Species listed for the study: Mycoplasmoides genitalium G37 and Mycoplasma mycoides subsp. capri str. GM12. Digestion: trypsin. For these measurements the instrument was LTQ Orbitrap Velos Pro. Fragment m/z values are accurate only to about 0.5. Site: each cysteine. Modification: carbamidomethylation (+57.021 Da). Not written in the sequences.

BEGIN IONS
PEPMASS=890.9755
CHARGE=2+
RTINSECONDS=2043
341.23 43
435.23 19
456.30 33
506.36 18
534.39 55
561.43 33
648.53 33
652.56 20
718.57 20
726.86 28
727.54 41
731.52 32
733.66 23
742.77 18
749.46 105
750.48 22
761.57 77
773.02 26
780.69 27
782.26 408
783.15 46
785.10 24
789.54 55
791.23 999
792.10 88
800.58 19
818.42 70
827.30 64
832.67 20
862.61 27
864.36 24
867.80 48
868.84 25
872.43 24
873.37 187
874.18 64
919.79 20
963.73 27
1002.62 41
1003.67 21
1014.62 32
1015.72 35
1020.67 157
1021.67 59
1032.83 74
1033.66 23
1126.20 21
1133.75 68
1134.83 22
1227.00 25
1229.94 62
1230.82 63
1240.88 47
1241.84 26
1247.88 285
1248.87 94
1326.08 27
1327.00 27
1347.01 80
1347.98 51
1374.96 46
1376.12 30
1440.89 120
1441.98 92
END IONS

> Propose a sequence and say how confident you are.
1. SLPHVNIGTIGHVDHGK (secure)

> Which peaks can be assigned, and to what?
341.23 = y3, 456.30 = y4, 534.39 = b5, 648.53 = b6, 731.52 = y7-H2O, 749.46 = y7, 750.48 = y7 isotope, 761.57 = b7, 782.26 = y15-H2O 2+, 791.23 = y15 2+, 800.58 = b8-H2O, 862.61 = y8, 963.73 = y9, 1002.62 = y10-H2O, 1014.62 = b10-H2O, 1015.72 = b10-NH3, 1020.67 = y10, 1021.67 = y10 isotope, 1032.83 = b10, 1033.66 = b10 isotope, 1133.75 = y11, 1134.83 = y11 isotope, 1230.82 = y12-NH3, 1247.88 = y12, 1248.87 = y12 isotope, 1347.01 = y13, 1347.98 = y13 isotope, 1440.89 = b14, 1441.98 = b14 isotope

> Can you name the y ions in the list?
y3, y4, y7, y8, y9, y10, y11, y12, y13 and y15.

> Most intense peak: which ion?
Ion: y15 2+. m/z: 791.23. Corresponds to the last 15 residues (PHVNIGTIGHVDHGK), charge 2+.

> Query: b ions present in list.
b5, b6, b7, b10 and b14.